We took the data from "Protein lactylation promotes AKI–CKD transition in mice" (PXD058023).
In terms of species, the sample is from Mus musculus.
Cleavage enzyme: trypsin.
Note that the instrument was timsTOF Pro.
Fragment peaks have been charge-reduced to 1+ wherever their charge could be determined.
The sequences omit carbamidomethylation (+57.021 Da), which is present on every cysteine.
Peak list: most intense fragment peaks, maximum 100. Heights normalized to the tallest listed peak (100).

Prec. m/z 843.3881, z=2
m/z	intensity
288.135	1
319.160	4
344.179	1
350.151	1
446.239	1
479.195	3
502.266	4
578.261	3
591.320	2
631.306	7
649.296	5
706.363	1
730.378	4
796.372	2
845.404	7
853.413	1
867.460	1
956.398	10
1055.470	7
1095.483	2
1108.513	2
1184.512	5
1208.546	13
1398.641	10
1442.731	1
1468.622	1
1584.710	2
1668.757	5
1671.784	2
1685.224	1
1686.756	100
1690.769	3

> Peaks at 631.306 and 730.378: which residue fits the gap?
Peak-to-peak difference 99.072; matches valine (V), residue mass 99.068.

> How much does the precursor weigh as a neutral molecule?
1684.762 Da, found by subtracting 1.00728 from the m/z and multiplying the difference by 2.

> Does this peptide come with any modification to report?
Yes, this peptide has hydroxyisobutyrylation on K3.

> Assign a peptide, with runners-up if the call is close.
TWK[hydroxyisobutyryl]EVCFACVDGK [90%]

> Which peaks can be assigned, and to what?
319.160 y3, 578.261 y5, 649.296 y6, 796.372 y7, 956.398 y8, 1055.470 y9, 1184.512 y10, 1398.641 y11, 1584.710 y12, 288.135 b2, 502.266 b3, 631.306 b4, 730.378 b5, 1108.513 b8

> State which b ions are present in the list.
b2, b3, b4, b5 and b8.